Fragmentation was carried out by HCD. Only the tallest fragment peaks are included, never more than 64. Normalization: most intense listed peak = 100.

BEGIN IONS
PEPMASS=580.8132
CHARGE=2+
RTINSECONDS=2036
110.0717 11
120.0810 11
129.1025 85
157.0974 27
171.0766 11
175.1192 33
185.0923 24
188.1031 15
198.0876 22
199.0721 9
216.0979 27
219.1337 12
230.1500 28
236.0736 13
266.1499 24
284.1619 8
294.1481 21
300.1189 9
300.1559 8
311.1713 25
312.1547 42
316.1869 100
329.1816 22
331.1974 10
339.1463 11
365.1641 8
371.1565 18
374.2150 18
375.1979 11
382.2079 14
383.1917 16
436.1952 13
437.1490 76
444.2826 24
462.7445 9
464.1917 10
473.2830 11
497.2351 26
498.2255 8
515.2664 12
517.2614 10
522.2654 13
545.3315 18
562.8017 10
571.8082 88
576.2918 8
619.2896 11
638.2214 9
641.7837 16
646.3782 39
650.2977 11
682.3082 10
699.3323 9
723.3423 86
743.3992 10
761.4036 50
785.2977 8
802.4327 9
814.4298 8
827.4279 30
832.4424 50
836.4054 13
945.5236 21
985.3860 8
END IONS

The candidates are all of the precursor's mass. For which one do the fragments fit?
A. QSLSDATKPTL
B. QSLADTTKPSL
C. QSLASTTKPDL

(B)
b and y ions with a match: 5 for A, 11 for B and 6 for C.

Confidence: secure, 99%
Fragment annotation:
int(PS-CO)	157.10
int(PS)	185.09
a2	188.10
b2-H2O	198.09
b2-NH3	199.07
b2	216.10
y2	219.13
int(TK)	230.15
int(LAD)	300.16
b3-H2O	311.17
b3-NH3	312.15
y3	316.19
b3	329.18
int(TTK)	331.20
b4-H2O	382.21
b4-NH3	383.19
y4	444.28
b9-H2O++	462.74
b5-H2O	497.24
b10++	515.27
y5	545.33
parent-H2O++	571.81
y6	646.38
b7-H2O	699.33
y7-H2O	743.40
y7	761.40
y8-H2O	814.43
b8-H2O	827.43
y8	832.44
y9	945.52